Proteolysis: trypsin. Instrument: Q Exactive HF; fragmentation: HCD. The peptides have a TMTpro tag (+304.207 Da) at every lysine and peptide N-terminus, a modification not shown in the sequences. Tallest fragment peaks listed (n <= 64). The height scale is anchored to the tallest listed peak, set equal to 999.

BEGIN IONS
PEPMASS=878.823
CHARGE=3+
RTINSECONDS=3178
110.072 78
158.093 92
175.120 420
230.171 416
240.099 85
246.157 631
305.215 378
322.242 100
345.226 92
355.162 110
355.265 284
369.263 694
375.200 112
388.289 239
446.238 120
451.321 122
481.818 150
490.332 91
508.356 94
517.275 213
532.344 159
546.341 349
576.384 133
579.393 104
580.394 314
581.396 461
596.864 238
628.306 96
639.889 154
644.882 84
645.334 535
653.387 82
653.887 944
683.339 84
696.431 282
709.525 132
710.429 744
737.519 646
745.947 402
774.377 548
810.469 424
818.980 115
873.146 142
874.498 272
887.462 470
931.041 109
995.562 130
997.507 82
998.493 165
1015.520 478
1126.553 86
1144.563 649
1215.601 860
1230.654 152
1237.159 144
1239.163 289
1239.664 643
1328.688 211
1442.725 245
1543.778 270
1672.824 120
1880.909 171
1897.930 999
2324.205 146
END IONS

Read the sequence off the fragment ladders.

Precursor (3+) at m/z 878.823: neutral mass 2633.447 Da.

y series read C-terminus first; origin at water plus a proton (19.018):
y1 175.120: +156.102 = R
y2 246.157: +71.037 = A
y3 375.200: +129.043 = E
y4 446.238: +71.038 = A
y5 517.275: +71.037 = A
y6 645.334: +128.059 = Q
y7 774.377: +129.043 = E
y8 887.462: +113.085 = L/I
y9 1015.520: +128.058 = Q
y10 1144.563: +129.043 = E
y11 1215.601: +71.038 = A
y12 1328.688: +113.087 = L/I
y13 1442.725: +114.037 = N
y14 1543.778: +101.053 = T
y15 1672.824: +129.046 = E
y17 1897.930: +225.106 = a gap, perhaps P + Q
Last y -> MH+ (whole peptide): 736.52 = K(+304.21) with the terminal +304.21

These steps get as far as K[225.106 Da]ETNLAEQLEQAAEAR, leaving the gaps open. L stands for leucine or isoleucine, which have the same mass.

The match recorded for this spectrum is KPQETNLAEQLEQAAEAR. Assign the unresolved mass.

- PQ: calculated 225.111, observed 225.106
Whole peptide: calculated 2633.427 Da, measured 2633.447.

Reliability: near certain
Peak annotations: 158.093 -> y1-NH3; 175.120 -> y1; 246.157 -> y2; 305.215 -> intact tag; 355.162 -> internal-PQE; 369.263 -> b1²⁺; 375.200 -> y3; 446.238 -> y4; 481.818 -> b3²⁺; 517.275 -> y5; 546.341 -> b4²⁺; 596.864 -> b5²⁺; 628.306 -> y6-NH3; 644.882 -> b6-H2O²⁺; 645.334 -> y6; 653.887 -> b6²⁺; 683.339 -> internal-PQETNL; 709.525 -> a1; 710.429 -> b7²⁺; 737.519 -> b1; 745.947 -> b8²⁺; 774.377 -> y7; 810.469 -> b9²⁺; 873.146 -> p-NH3³⁺; 874.498 -> b10²⁺; 887.462 -> y8; 931.041 -> b11²⁺; 995.562 -> b12²⁺; 997.507 -> y9-H2O; 998.493 -> y9-NH3; 1015.520 -> y9; 1126.553 -> y10-H2O; 1144.563 -> y10; 1215.601 -> y11; 1328.688 -> y12; 1442.725 -> y13; 1543.778 -> y14; 1672.824 -> y15; 1880.909 -> y17-NH3; 1897.930 -> y17